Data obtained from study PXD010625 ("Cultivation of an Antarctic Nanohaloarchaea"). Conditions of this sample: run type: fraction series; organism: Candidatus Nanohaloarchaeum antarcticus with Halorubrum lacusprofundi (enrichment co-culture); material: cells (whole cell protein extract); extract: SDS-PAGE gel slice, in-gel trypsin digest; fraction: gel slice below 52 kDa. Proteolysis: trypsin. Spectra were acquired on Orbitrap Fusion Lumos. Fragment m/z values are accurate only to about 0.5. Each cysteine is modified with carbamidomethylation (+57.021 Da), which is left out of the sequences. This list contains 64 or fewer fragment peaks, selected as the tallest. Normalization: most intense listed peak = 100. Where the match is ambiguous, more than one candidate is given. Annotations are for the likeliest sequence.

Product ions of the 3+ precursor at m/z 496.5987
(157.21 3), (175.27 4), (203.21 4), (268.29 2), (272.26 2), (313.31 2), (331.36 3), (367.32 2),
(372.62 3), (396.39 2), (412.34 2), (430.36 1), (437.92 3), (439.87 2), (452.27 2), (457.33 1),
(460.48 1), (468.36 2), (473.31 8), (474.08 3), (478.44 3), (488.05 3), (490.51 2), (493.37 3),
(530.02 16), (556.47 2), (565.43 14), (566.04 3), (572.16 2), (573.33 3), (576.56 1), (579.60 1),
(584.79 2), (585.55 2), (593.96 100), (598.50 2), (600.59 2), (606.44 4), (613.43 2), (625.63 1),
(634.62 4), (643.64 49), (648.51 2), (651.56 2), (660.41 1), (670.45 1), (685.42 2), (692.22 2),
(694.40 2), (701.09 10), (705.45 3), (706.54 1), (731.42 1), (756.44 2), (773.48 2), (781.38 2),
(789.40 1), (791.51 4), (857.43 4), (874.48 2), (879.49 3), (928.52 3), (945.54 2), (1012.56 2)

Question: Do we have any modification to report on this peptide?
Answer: No reportable modification.

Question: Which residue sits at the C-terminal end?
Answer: Arginine, R.

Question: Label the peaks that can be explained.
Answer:
331.36  y2
573.33  y4
874.48  y7
437.92  y7++
473.31  y8++
530.02  y9++
565.43  y10++
593.96  y11++
643.64  y12++
701.09  y13++
203.21  b2
157.21  y1-H2O
685.42  y5-NH3
756.44  y6-NH3
634.62  y12-H2O++

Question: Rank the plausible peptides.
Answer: SDVGALATAEIERR - 99%

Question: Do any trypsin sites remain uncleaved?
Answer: 1, on the C-terminal side of R13.